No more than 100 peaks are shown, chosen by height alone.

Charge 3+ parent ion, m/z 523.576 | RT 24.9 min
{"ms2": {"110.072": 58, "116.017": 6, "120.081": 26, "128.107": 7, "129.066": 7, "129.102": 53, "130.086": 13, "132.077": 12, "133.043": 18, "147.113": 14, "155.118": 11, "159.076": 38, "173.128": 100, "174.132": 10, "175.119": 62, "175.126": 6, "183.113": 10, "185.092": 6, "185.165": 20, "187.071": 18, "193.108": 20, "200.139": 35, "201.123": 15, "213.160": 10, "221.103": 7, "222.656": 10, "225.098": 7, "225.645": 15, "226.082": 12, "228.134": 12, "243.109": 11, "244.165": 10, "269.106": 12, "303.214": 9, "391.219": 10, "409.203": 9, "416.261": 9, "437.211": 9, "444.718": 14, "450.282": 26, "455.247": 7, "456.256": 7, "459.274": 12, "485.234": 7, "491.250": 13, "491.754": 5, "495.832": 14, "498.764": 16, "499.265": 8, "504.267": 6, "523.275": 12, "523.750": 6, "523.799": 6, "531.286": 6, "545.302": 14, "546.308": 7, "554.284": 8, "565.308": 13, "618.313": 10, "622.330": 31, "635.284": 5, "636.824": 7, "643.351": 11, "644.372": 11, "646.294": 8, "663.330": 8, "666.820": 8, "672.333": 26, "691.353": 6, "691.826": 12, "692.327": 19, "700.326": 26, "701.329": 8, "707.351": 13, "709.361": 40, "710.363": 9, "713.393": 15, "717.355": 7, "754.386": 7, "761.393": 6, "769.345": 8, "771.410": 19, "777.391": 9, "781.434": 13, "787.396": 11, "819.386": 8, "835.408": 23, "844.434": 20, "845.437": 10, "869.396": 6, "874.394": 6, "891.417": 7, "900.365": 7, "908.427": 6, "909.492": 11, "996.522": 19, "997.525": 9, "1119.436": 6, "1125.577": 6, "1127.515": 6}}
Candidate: DALRDEC[Carbamidomethyl]SGDFKR
Confidence: 99%
Alternative assignments: none
Modifications: carbamidomethylation on C7
Chemical formula: C63H101N21O24S
Share of listed intensity explained: 30%
Source protein: Annexin (anxa13, A0A671X5Q3)
Position in protein: 325-337
Protein's organism: Sparus aurata
Measured neutral mass: 1567.706 Da
Assigned peaks: 120.08 immonium F, 133.04 immonium C(cam), 159.08 a2, 175.12 y1, 187.07 b2, 225.65 y3^2+, 303.21 y2, 450.28 y3, 456.26 internal-ALRD, 485.23 y12^3+, 565.31 y4, 622.33 y5, 635.28 y10^2+, 672.33 a6, 691.35 y6-H2O, 691.83 y11^2+, 692.33 y11^2+ isotope, 700.33 b6, 701.33 b6 isotope, 709.36 y6, 710.36 y6 isotope, 869.40 y7, 1119.44 b10
Probably mixed in: SINQQSGAHVELQR (3+, m/z 522.94): 201.12 b2, 416.26 y3, 545.30 y4, 644.37 y5, 781.43 y6, 909.49 y8, 996.52 y9

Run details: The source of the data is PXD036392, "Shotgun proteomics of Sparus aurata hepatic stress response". organism=Sparus aurata. Recorded for this sample: material: liver; trial: net handling; time: 45 days. Digestion of the proteins employed trypsin. These spectra were measured on Q Exactive.